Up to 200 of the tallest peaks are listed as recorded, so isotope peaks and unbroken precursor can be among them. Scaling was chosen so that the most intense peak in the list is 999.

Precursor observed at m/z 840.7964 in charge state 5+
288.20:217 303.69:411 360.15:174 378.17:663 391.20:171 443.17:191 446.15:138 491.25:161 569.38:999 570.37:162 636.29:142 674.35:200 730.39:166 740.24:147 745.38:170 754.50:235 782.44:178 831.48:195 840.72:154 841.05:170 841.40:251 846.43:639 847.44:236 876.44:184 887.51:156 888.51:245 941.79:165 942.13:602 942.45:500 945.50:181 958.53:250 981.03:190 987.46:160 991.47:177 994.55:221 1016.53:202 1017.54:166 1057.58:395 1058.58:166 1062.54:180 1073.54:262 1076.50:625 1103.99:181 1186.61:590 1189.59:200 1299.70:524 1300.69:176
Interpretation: TEFLYMDSQDFPTEDEQYEAYKAVLEGMN[+0.9840]GKPVVVR
How sure: 85%
Other contenders: nothing close
Modifications: deamidation on N29
Elemental formula: C187H279N43O63S2
Intensity explained: 38%
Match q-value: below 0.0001
Taxon: Streptococcus mutans
Precursor neutral mass: 4198.946 Da
Order not shown by the fragments: T1-F3, Y5-F11, P12-Q17, E19-V24, G27-N29, G30-K31, P32-R36
Ion assignments:
ion	m/z
b3-H2O+	360.15
b3+	378.17
int PTED	443.17
int DSQD	446.15
b4+	491.25
y5+	569.38
b5-H2O+	636.29
y7+	754.50
y25+++	941.79
y18++	981.03
y10+	1057.58
y10+ iso1	1058.58
y19++	1062.54
y11+	1186.61
y12+	1299.70

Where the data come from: Sample source (organism): Streptococcus mutans serotype C. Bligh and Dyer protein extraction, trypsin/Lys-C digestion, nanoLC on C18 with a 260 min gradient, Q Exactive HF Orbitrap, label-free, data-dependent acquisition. The sample: material: cytoplasmic membrane; medium: Terleckyj defined medium; genotype: wild type. The proteins had been digested by trypsin. These spectra were measured on Q Exactive HF.